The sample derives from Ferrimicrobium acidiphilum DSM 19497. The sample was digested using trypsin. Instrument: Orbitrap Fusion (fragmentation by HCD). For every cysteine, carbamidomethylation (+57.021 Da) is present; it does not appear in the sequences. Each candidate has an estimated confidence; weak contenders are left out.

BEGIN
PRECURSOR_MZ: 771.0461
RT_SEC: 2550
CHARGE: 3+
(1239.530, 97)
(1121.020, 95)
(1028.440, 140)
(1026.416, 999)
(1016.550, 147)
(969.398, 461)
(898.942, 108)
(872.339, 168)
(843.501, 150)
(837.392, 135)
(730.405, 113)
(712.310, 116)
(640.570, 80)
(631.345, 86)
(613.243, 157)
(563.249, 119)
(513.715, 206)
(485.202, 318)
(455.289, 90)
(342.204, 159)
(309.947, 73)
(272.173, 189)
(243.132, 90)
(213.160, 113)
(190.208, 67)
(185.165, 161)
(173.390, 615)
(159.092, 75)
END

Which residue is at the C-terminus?
R, that is, arginine.

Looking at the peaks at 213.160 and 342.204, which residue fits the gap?
Gap: 129.044 | Match: glutamate (E) | Residue mass: 129.043

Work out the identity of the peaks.
613.243 [y4]; 712.310 [y5 +V]; 872.339 [y6 +C]; 969.398 [y7 +P]; 485.202 [y7^2]; 1026.416 [y8 +G]; 513.715 [y8^2]; 563.249 [y9^2 +V]; 1239.530 [y10 +N]; 213.160 [b2 +VL]; 342.204 [b3 +E]; 455.289 [b4 +L]; 843.501 [b7 +FQI]; 185.165 [a2]

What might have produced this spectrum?
VLELFQIQTNVGPCVDCYR
Certainty: 0.99

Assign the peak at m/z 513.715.
Ion: y8^2. m/z: 513.715. Corresponds to the last 8 residues (GPCVDCYR), charge 2+.